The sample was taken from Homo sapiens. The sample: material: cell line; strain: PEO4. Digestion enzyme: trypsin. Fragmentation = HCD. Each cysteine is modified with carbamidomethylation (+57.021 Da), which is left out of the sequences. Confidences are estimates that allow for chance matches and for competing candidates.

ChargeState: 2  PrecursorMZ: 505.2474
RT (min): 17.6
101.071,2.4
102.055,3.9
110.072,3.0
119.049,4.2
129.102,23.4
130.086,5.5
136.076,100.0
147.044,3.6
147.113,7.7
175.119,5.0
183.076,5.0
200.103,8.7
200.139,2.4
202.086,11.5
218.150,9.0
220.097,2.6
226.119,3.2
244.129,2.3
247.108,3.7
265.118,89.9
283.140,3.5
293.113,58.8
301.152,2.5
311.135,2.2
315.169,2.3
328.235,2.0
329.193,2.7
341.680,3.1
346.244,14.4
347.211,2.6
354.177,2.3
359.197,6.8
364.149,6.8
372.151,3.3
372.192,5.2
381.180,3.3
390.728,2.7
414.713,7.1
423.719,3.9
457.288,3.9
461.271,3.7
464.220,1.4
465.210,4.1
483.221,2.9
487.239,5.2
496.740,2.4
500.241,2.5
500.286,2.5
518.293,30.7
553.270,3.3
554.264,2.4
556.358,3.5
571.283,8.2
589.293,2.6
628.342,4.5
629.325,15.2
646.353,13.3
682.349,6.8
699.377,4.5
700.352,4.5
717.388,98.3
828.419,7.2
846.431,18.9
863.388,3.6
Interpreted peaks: 101.071 imm. Q | 102.055 imm. E | 129.102 y1-H2O | 130.086 y1-NH3 | 136.076 imm. Y | 147.113 y1 | 200.103 AQ internal | 200.139 y2-H2O | 218.150 y2 | 244.129 DK internal | 265.118 a2 | 293.113 b2 | 301.152 GDK internal | 315.169 y6-NH3^2+ | 328.235 y3-H2O | 346.244 y3 | 359.197 y7^2+ | 364.149 b3 | 372.151 AQGD internal | 414.713 y8-H2O^2+ | 423.719 y8^2+ | 461.271 y4 | 496.740 parent-NH3^2+ | 500.286 y5-H2O | 518.293 y5 | 628.342 y6-H2O | 629.325 y6-NH3 | 646.353 y6 | 699.377 y7-H2O | 717.388 y7 | 828.419 y8-H2O | 846.431 y8 | 863.388 b8
Candidate peptides:
  YEAQGDKAK - 0.99
Calculated monoisotopic mass: 1008.4876 Da; Mass error: -7.3 ppm; Share of listed intensity explained: 82%; Bond coverage: 8 of 8; Protein's organism: Homo sapiens; Order not shown by the fragments: none